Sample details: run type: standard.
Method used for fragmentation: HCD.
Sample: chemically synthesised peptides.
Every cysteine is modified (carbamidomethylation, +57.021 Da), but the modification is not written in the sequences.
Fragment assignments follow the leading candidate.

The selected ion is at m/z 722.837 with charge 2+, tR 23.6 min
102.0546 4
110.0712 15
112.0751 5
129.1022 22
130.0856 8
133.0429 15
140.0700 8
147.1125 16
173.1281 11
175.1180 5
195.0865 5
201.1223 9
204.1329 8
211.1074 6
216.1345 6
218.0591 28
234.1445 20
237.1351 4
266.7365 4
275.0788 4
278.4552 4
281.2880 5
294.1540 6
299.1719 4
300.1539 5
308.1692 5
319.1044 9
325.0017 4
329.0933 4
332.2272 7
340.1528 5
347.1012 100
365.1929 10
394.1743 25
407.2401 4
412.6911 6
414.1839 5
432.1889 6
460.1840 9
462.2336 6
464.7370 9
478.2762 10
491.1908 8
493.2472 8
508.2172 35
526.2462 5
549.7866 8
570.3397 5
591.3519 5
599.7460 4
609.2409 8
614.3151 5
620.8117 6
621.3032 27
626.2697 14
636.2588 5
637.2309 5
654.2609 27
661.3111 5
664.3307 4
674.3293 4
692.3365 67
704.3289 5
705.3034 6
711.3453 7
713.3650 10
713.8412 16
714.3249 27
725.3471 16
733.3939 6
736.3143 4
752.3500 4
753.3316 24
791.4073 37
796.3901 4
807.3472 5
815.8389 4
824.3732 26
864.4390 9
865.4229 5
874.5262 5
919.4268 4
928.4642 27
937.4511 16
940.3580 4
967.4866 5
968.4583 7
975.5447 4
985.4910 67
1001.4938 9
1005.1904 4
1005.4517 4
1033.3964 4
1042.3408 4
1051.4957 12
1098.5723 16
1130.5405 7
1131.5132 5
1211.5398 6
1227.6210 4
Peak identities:
ion	m/z
y1 +K	147.1125
y2 +S	234.1445
y3 +C	394.1743
y4 +N	508.2172
y5 +I	621.3032
y6 +A	692.3365
y7 +V	791.4073
y8 +H	928.4642
y8²⁺	464.7370
y9 +G	985.4910
y9²⁺	493.2472
y10 +I	1098.5723
y10²⁺	549.7866
y11 +E	1227.6210
y11²⁺	614.3151
b2 +CG	218.0591
b3 +E	347.1012
b4 +I	460.1840
b6 +GH	654.2609
b7 +V	753.3316
b8 +A	824.3732
b8²⁺	412.6911
b9 +I	937.4511
b10 +N	1051.4957
b10²⁺	526.2462
b11 +C	1211.5398
y1-H2O	129.1022
y1-NH3	130.0856
y2-H2O	216.1345
y4-NH3	491.1908
y6-H2O	674.3293
y9-H2O	967.4866
y9-NH3	968.4583
b3-H2O	329.0933
b6-H2O	636.2588
a1	133.0429
a3	319.1044
a4	432.1889
a6	626.2697
precursor-H2O²⁺	713.8412
precursor-NH3²⁺	714.3249
internal-GH	195.0865
internal-HV	237.1351
internal-NC	275.0788
internal-GHV	294.1540
internal-AIN	299.1719
internal-GEI	300.1539
internal-IGH	308.1692
internal-GHVA	365.1929
internal-IGHV	407.2401
imm(E)	102.0546
imm(H)	110.0712
Match: CGEIGHVAINCSK
Confidence: 99%
Elemental formula: C58H97N19O20S2 | Calculated monoisotopic mass: 1443.6599 Da | Share of listed intensity explained: 75% | Backbone bonds with an ion: 11 of 12 | Residues the ladder does not order: C1-G2